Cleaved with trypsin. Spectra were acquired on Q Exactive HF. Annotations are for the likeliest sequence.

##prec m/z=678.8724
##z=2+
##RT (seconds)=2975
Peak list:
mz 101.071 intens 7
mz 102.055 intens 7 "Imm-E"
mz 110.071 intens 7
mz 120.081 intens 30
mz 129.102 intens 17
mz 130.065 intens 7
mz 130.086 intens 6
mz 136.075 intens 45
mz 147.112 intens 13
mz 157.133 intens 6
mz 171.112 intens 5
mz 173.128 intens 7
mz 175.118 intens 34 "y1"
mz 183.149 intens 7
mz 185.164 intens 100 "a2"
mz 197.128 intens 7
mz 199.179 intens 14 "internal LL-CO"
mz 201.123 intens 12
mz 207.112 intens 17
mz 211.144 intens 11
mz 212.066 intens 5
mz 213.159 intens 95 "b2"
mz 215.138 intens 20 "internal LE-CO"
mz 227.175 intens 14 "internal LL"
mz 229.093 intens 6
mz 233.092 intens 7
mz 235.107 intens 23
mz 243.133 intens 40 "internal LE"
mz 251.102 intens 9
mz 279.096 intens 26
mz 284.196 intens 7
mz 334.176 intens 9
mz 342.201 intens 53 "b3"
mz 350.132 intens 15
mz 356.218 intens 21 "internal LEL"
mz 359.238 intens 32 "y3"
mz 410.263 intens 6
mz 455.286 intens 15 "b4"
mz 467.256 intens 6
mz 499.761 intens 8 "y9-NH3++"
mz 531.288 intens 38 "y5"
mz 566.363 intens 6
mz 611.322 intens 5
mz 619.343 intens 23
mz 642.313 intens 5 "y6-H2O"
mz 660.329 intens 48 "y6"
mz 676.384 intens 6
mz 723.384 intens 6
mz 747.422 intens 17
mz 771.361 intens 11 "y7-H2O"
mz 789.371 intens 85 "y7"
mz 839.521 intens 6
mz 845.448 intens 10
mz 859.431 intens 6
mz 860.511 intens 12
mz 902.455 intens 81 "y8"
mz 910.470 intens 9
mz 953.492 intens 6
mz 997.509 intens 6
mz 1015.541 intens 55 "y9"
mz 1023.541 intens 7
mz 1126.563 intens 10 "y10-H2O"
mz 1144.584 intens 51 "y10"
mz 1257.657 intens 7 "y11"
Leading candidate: VLELLEQ[Deamidated]GDALR
Confidence: 0.99
Alternative assignments: nothing close
Calculated mass: 1355.7296 Da
Error: +0.4 ppm
Bond coverage: 9 of 11
Observed mass: 1355.730 Da
Order taken from the database: G8-D9, A10-L11